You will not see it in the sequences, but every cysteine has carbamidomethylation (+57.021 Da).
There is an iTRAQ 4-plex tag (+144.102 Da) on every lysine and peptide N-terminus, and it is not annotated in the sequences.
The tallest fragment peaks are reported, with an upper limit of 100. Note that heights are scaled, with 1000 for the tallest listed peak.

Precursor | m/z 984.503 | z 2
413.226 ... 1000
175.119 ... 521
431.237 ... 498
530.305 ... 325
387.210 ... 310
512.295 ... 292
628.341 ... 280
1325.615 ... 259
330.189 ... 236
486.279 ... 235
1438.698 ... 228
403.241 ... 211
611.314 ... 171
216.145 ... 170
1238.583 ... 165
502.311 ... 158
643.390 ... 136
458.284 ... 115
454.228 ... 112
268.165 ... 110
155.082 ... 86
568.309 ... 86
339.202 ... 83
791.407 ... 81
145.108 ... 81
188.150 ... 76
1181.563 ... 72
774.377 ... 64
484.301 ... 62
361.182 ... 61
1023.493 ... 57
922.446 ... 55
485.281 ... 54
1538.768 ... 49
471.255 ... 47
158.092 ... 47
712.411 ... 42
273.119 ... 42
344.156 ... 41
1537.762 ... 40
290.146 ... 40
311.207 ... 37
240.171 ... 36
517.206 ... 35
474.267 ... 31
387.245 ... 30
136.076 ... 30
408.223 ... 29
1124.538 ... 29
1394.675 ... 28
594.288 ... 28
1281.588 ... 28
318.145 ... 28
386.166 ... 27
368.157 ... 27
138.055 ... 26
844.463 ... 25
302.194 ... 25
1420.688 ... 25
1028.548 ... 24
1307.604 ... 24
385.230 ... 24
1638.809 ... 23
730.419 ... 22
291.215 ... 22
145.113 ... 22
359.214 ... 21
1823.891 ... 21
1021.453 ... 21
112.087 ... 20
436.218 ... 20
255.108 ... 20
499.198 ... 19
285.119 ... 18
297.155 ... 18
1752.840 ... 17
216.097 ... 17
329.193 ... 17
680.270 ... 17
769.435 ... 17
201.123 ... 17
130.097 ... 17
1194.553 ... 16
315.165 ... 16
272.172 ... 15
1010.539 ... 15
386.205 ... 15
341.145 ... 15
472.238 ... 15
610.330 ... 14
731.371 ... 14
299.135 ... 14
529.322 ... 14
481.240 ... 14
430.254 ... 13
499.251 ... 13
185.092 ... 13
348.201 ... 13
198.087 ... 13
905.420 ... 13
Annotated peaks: 175.119 (y1 +R) | 290.146 (y2 +D) | 361.182 (y3 +A) | 474.267 (y4 +I) | 628.341 (y6 +PG) | 791.407 (y7 +Y) | 922.446 (y8 +M) | 1023.493 (y9 +T) | 1124.538 (y10 +T) | 1181.563 (y11 +G) | 1238.583 (y12 +G) | 1325.615 (y13 +S) | 1438.698 (y14 +L) | 1537.762 (y15 +V) | 1638.809 (y16 +T) | 216.145 (b1 +A) | 330.189 (b2 +N) | 431.237 (b3 +T) | 530.305 (b4 +V) | 643.390 (b5 +L) | 730.419 (b6 +S) | 844.463 (b8 +GG) | 158.092 (y1-NH3) | 273.119 (y2-NH3) | 344.156 (y3-NH3) | 610.330 (y6-H2O) | 611.314 (y6-NH3) | 774.377 (y7-NH3) | 905.420 (y8-NH3) | 1307.604 (y13-H2O) | 413.226 (b3-H2O) | 512.295 (b4-H2O) | 712.411 (b6-H2O) | 769.435 (b7-H2O) | 1028.548 (b10-H2O) | 1420.688 (b13-NH3) | 188.150 (a1) | 302.194 (a2) | 403.241 (a3) | 502.311 (a4) | 155.082 (int(PG)) | 198.087 (int(NT-H2O)) | 201.123 (int(TV)) | 216.097 (int(NT)) | 268.165 (int(PGI)) | 297.155 (int(NTV-H2O)) | 315.165 (int(NTV)) | 318.145 (int(YPG)) | 339.202 (int(PGIA)) | 454.228 (int(PGIAD)) | 112.087 (imm. R-NH3) | 136.076 (imm. Y) | 145.108 (tag ion) | 1538.768 (y15 M+1)
Best hit: ANTVLSGGTTMYPGIADR (50%) / ANTVLSGGTTMYPGLADR (50%)

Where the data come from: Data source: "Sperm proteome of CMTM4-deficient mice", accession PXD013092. The specimen is from Mus musculus. Experimental condition: material: sperm; itraq mix: Cmtm4 knockout and wild type. The sample was digested using trypsin. MS instrument: Q Exactive.